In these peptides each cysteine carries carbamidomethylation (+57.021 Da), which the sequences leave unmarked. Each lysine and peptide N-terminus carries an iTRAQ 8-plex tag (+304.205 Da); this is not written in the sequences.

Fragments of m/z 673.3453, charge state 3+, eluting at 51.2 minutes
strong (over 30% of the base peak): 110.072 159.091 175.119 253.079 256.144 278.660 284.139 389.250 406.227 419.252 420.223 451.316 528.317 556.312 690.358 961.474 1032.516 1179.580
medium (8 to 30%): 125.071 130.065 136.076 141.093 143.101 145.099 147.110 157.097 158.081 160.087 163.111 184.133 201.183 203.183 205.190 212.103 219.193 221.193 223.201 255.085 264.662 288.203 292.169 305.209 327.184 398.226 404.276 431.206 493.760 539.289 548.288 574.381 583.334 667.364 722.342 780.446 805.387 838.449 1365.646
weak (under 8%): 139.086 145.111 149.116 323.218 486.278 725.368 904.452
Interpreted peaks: 175.119 y1, 288.203 y2, 389.250 y3, 690.358 y5, 805.387 y6, 904.452 y7, 961.474 y8, 1032.516 y9, 1179.580 y10, 1365.646 y11, 419.252 b1, 556.312 b2, 278.660 b2++, 327.184 b3++, 420.223 b4++, 493.760 b5++, 539.289 b2-NH3, 528.317 a2, 157.097 internal GV, 256.144 internal PW-CO, 284.139 internal PW, 431.206 internal PWF, 110.072 immonium H, 159.091 immonium W
Interpretation: NHPWFAGVDWDTLR
Match confidence: 99%
Molecular formula: C87[13C]7H132N25[15N]O24; Calculated monoisotopic mass: 2017.0113 Da; Bond coverage: 12 of 13; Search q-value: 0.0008; Protein's organism: Penaeus vannamei; Observed mass: 2017.014 Da; Order taken from the database: W10-D11

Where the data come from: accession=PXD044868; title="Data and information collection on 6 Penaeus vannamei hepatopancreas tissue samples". Sample source (organism): Penaeus vannamei. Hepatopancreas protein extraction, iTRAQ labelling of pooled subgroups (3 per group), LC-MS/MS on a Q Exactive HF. Sample details: material: hepatopancreas; treatment: white spot syndrome virus infection; time: 12 h post infection. enzyme=trypsin. Spectra were acquired on Q Exactive HF.